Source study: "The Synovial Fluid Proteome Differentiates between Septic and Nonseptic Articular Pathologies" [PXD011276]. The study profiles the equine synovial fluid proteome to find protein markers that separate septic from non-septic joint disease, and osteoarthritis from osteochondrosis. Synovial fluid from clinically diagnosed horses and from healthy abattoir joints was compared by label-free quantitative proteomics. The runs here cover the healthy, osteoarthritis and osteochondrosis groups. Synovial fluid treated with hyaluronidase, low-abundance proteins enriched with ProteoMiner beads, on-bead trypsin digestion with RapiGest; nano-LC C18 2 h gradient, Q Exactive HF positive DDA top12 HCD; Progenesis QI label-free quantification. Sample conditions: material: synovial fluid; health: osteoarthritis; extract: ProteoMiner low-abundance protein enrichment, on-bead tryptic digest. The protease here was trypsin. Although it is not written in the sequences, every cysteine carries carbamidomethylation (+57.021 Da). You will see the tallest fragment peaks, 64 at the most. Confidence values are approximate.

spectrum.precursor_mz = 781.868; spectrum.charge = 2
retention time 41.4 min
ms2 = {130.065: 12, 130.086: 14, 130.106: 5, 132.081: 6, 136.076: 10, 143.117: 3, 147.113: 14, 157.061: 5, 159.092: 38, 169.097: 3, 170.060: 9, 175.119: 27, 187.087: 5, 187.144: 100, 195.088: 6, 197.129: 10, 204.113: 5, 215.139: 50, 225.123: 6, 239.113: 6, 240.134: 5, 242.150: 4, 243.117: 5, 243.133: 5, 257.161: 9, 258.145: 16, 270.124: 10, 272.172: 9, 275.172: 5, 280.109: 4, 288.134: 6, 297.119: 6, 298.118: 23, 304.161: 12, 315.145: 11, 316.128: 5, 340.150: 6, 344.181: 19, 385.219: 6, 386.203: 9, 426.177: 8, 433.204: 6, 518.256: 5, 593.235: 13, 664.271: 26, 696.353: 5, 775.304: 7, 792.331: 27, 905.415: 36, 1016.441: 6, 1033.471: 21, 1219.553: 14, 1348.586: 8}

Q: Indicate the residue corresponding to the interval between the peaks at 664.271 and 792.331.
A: The match is glutamine (Q): gap 128.060, residue mass 128.059.

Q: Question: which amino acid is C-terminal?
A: R (arginine).

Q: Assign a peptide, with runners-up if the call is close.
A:
- TLEWQLQACEER 99%

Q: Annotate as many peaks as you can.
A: 159.09 (imm. W) | 175.12 (y1) | 187.14 (a2) | 197.13 (b2-H2O) | 215.14 (b2) | 225.12 (internal-LE-H2O) | 242.15 (internal-QL) | 243.13 (internal-LE) | 288.13 (internal-EW-CO) | 298.12 (internal-EW-H2O) | 304.16 (y2) | 315.15 (internal-WQ) | 316.13 (internal-EW) | 344.18 (b3) | 433.20 (y3) | 593.24 (y4) | 664.27 (y5) | 775.30 (y6-NH3) | 792.33 (y6) | 905.42 (y7) | 1016.44 (y8-NH3) | 1033.47 (y8) | 1219.55 (y9) | 1348.59 (y10)

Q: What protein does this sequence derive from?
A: Complement factor properdin (CFP, F6SP74), residues 118 to 129.